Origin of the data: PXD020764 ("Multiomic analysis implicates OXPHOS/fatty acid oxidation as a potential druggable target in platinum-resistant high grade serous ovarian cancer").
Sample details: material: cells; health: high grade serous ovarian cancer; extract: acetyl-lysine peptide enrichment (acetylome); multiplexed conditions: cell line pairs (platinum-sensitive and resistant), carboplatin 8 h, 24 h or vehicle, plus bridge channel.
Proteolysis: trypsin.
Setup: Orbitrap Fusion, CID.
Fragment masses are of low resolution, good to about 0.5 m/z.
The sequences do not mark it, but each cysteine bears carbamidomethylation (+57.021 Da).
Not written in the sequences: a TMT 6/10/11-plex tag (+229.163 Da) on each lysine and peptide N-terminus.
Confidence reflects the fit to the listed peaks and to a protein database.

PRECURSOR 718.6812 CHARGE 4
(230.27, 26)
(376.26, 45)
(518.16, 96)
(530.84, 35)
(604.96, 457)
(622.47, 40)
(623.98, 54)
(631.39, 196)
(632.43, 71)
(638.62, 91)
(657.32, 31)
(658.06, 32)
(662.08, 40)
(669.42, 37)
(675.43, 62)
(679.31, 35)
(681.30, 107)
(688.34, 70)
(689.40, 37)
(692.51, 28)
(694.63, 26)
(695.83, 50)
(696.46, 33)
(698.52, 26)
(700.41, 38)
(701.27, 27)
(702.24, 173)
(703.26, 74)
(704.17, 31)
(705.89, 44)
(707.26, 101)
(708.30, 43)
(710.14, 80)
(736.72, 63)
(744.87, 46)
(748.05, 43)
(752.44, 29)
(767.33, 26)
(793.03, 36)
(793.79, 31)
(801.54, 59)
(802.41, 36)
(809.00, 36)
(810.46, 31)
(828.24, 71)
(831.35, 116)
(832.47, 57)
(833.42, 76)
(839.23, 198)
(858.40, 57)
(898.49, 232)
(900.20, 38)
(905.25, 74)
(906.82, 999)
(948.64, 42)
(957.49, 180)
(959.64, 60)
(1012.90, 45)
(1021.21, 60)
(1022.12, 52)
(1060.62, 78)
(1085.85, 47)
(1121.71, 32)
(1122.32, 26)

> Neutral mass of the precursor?
In daltons, 2870.696, from (m/z − 1.00728) × 4.

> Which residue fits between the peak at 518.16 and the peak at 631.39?
Gap of 113.23 observed, consistent with residue mass 113.08 for leucine or isoleucine (L/I).

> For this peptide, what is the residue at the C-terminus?
Lysine, i.e. K.

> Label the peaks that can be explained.
  376.26 y1 +K
  801.54 y11++
  906.82 y13++ +PI
  604.96 y13+++
  957.49 y14++ +T
  638.62 y14+++
  1021.21 y15++ +Q
  681.30 y15+++
  1085.85 y16++ +E
  518.16 b3 +CGA
  631.39 b4 +I
  702.24 b5 +A
  831.35 b6 +E
  1060.62 b8 +QT
  632.43 b4 isotope
  703.26 b5 isotope
  832.47 b6 isotope

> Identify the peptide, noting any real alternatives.
#1 CGAIAEQTPILLLFLLRNSRK | confident

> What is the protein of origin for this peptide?
Leucine-rich PPR motif-containing protein, mitochondrial (LRPPRC, P42704), residues 1277 to 1297.

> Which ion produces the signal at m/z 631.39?
m/z 631.39: b4, the first 4 residues (CGAI), charge 1+.

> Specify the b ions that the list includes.
b3, b4, b5, b6 and b8.

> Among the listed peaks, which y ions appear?
y1, y11, y13, y14, y15 and y16.